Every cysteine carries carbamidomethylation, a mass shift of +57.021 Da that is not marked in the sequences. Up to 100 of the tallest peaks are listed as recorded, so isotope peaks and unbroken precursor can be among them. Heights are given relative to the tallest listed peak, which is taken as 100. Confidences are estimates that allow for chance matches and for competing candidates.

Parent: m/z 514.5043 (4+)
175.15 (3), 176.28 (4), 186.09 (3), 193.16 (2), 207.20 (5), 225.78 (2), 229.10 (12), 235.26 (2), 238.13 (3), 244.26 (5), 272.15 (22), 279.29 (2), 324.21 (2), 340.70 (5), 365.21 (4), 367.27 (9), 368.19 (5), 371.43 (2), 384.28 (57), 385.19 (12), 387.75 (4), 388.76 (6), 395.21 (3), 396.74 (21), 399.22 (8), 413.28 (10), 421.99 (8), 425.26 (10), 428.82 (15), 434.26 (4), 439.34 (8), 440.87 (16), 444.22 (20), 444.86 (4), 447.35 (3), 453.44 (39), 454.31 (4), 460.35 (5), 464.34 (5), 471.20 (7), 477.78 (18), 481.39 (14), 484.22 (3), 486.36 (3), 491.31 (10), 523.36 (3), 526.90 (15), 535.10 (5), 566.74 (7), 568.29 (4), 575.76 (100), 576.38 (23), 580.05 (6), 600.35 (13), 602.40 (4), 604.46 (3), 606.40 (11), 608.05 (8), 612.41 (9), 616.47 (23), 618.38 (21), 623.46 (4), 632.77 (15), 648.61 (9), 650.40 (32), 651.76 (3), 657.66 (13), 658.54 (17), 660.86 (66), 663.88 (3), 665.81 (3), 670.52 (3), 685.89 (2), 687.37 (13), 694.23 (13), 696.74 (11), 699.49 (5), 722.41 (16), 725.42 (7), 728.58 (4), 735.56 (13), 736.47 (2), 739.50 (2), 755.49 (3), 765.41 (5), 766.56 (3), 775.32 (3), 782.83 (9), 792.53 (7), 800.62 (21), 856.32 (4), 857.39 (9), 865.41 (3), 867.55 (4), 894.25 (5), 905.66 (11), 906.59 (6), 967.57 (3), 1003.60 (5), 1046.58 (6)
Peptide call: no confident match
Precursor neutral mass: 2053.988 Da

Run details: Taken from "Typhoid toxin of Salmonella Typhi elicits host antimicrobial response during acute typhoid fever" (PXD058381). The sample was prepared from Homo sapiens. Plasma proteomics of human participants challenged with wild-type toxigenic or toxin-negative Salmonella Typhi, compared with uninfected baseline samples. The study asks which host proteins are released in response to typhoid toxin during bacteraemia. Sample details: material: blood plasma, immunodepleted of 14 abundant proteins. Digestion enzyme: trypsin. The spectra come from LTQ Orbitrap Elite, and fragmentation was by CID. Fragment tolerance: 0.5 m/z.